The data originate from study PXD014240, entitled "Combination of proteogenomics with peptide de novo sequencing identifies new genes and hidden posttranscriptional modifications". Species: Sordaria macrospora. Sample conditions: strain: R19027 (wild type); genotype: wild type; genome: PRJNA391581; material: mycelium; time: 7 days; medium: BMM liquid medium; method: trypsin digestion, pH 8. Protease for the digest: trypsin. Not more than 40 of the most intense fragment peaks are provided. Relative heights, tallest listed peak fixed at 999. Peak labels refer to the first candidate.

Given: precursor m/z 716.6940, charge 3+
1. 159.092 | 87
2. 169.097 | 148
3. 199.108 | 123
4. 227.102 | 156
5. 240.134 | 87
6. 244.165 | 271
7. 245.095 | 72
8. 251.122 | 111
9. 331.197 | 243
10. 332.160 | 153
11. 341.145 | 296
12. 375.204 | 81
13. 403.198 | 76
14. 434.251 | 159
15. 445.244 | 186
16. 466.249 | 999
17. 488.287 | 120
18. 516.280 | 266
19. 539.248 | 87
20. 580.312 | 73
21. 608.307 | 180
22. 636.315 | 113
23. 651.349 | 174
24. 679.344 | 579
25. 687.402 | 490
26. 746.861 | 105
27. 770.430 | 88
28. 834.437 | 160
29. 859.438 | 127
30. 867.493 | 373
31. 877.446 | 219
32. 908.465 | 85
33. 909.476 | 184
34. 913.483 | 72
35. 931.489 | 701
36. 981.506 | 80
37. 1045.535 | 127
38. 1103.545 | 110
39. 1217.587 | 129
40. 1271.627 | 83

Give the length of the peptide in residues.
Peptide length = 20 residues.

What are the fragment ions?
b2 = 169.10, int PT = 199.11, int PE = 227.10, b3 = 240.13, y2 = 244.17, int PM(ox) = 245.10, y3 = 331.20, int PAY = 332.16, int PEN = 341.15, a4 = 375.20, b4 = 403.20, y9-CH4SO 2+ = 434.25, int PAYL = 445.24, y9 2+ = 466.25, a5 = 488.29, b5 = 516.28, int PTPEN = 539.25, int PAYLY = 608.31, y12 2+ = 636.32, a6 = 651.35, b6 = 679.34, y7 = 687.40, y8 = 834.44, b8-H2O = 859.44, y9-CH4SO = 867.49, b8 = 877.45, y9-H2O = 913.48, y9 = 931.49, y10 = 1045.54, b10 = 1103.55, b11 = 1217.59, y12 = 1271.63

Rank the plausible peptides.
1. APAYLYPTPENPM(ox)GTVVSPK [98%]

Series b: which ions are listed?
b2, b3, b4, b5, b6, b8, b10 and b11.

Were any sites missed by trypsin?
It has none.

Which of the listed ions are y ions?
y2, y3, y7, y8, y9, y10 and y12.

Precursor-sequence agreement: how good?
Calc. m/z 716.6942, error -0.3 ppm.